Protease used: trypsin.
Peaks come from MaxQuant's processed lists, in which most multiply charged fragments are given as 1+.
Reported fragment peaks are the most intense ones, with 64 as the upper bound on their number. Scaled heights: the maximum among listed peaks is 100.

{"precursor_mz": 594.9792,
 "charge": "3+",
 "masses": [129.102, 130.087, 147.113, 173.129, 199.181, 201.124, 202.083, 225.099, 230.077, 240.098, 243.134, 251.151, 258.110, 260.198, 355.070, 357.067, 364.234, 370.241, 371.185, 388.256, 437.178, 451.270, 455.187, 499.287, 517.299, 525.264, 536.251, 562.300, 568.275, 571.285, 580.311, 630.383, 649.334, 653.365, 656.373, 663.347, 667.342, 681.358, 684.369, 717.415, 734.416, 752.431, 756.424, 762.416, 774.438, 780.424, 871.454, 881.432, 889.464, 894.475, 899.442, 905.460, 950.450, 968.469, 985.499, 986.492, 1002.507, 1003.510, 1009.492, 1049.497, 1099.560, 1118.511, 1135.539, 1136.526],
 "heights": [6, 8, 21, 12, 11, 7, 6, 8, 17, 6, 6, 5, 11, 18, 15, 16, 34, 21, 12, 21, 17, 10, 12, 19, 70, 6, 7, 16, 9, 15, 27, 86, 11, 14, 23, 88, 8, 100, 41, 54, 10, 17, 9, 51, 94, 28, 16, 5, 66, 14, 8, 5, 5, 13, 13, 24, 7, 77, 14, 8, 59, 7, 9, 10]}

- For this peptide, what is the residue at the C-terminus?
  That is lysine (K).

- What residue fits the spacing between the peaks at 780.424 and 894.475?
  A gap of 114.051 fits asparagine (N), residue mass 114.043.

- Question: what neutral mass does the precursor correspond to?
  1781.916 Da, the result of (m/z minus 1.00728) times 3.

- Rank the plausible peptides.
  IIHSETVNDGSLEQIK
Estimated probability: 0.99

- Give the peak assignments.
  147.113 y1 | 260.198 y2 | 388.256 y3 | 517.299 y4 | 630.383 y5 | 717.415 y6 | 774.438 y7 | 889.464 y8 | 1003.510 y9 | 364.234 b3 | 451.270 b4 | 580.311 b5 | 681.358 b6 | 780.424 b7 | 894.475 b8 | 1009.492 b9 | 129.102 y1-H2O | 130.087 y1-NH3 | 499.287 y4-H2O | 756.424 y7-H2O | 871.454 y8-H2O | 985.499 y9-H2O | 562.300 b5-H2O | 663.347 b6-H2O | 762.416 b7-H2O | 1049.497 b10-NH3 | 1135.539 b11-H2O | 1136.526 b11-NH3 | 568.275 b11-H2O²⁺ | 199.181 a2 | 653.365 a6 | 752.431 a7 | 173.129 internal TV-CO | 201.124 internal TV | 202.083 internal ND-CO | 225.099 internal HS | 230.077 internal ND | 240.098 internal EQ-H2O | 243.134 internal LE | 251.151 internal IH | 258.110 internal EQ | 455.187 internal HSET

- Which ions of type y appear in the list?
  y1, y2, y3, y4, y5, y6, y7, y8 and y9.

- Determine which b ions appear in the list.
  b3, b4, b5, b6, b7, b8 and b9.

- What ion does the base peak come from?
  At m/z 681.358: b6, corresponding to the first 6 residues (IIHSET), charge 1+.